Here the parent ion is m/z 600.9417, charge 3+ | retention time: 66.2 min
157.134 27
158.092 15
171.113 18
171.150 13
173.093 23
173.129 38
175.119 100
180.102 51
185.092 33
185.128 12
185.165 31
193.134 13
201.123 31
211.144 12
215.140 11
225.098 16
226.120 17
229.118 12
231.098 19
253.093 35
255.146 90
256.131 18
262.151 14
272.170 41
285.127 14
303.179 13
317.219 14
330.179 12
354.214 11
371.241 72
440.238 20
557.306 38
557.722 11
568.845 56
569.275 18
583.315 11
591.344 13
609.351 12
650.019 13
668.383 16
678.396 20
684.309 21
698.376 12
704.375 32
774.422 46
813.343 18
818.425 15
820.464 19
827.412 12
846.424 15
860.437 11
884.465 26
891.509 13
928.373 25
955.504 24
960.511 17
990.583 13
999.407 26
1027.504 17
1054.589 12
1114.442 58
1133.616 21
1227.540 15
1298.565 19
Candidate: (ac)-IM(ox)TVAIDADEDEHQR
Estimated probability: 80%
Could also be: anything else - 20%
Interpreted peaks:
y1-17	158.092
y1	175.119
b2-18	285.127
y2	303.179
y3	440.238
y9^2	557.722
y4	569.275
y5	684.309
y6	813.343
y7	928.373
y8	999.407
y9	1114.442
y10	1227.540
y11	1298.565

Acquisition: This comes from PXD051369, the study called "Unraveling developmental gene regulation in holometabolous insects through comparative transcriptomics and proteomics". Organism: Bombyx mori. The sample: material: whole animal; time: pupa, day 3 post-pupation; stage: pupa. The protein sample was treated with trypsin for digestion. Note that the data were acquired on Orbitrap Exploris 480 with HCD fragmentation.